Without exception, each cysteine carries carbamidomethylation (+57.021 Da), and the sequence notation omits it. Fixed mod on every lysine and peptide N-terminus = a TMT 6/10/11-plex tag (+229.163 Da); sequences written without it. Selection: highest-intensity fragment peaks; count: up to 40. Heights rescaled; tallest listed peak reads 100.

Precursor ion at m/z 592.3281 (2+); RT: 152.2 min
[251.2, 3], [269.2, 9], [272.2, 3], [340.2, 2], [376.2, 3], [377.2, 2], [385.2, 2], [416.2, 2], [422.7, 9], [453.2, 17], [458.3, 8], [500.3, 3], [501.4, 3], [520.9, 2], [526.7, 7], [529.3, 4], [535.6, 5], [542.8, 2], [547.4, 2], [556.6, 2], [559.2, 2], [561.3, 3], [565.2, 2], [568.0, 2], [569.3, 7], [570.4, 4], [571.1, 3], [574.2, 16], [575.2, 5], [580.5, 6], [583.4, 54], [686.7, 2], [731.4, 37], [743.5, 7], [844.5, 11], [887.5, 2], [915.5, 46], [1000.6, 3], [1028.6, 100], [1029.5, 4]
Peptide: DALSDLALH
Assignment confidence: 99%
Monoisotopic mass: 1182.6447 Da
Precursor mass error: -2.6 ppm
Matched intensity: 73%
Backbone bonds with an ion: 6 of 8
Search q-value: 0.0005
Protein match: T-complex protein 1 subunit delta (Cct4, Q7TPB1)
Protein positions: 307-315
Cleavage: one end was not made by the enzyme
Stretches of unproven order: D1-A2, S4-D5
Matched peaks:
[251.2, 3] <y2-H2O>, [269.2, 9] <y2>, [272.2, 3] <?>, [340.2, 2] <y3>, [376.2, 3] <?>, [377.2, 2] <?>, [385.2, 2] <?>, [416.2, 2] <b2>, [422.7, 9] <?>, [453.2, 17] <y4>, [458.3, 8] <?>, [500.3, 3] <?>, [501.4, 3] <a3>, [520.9, 2] <?>, [526.7, 7] <?>, [529.3, 4] <b3>, [535.6, 5] <?>, [542.8, 2] <?>, [547.4, 2] <?>, [556.6, 2] <?>, [559.2, 2] <?>, [561.3, 3] <?>, [565.2, 2] <?>, [568.0, 2] <?>, [569.3, 7] <?>, [570.4, 4] <?>, [571.1, 3] <?>, [574.2, 16] <?>, [575.2, 5] <?>, [580.5, 6] <?>, [583.4, 54] <p-H2O^2>, [686.7, 2] <?>, [731.4, 37] <b5>, [743.5, 7] <?>, [844.5, 11] <b6>, [887.5, 2] <a7>, [915.5, 46] <b7>, [1000.6, 3] <a8>, [1028.6, 100] <b8>, [1029.5, 4] <b8 13C>

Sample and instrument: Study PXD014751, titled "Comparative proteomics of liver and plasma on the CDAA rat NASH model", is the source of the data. The sample was obtained from Rattus norvegicus. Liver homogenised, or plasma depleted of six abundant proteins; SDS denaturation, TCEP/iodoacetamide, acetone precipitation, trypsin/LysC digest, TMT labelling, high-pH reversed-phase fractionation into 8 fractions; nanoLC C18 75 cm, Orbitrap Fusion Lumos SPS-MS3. Recorded for this sample: strain: Han Wistar (RjHan:WI); time: 12 weeks on diet; diet: CDAA and CSAA animals mixed in one TMT plex. Protease: trypsin. Mass spectrometer Orbitrap Fusion Lumos, fragmentation CID. Fragment masses are of low resolution, good to about 0.5 m/z.